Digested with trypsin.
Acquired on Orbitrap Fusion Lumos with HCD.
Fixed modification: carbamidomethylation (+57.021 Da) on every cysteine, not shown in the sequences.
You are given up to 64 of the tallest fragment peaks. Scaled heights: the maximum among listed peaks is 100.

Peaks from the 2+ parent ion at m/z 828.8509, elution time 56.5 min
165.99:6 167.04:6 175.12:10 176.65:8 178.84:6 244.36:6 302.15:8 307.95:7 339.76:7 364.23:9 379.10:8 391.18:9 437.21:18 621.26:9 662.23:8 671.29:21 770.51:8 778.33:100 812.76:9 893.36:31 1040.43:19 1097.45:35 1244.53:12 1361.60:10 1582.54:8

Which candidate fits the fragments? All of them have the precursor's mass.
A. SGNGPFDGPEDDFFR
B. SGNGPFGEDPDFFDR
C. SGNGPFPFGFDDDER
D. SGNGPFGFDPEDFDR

The answer is D. The matched b and y ions number 4 for A, 6 for B, 4 for C and 8 for D.

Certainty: 99%
Explained peaks: 175.12: y1 | 302.15: GPF internal | 437.21: y3 | 671.29: y11++ | 778.33: y6 | 893.36: y7 | 1040.43: y8 | 1097.45: y9 | 1244.53: y10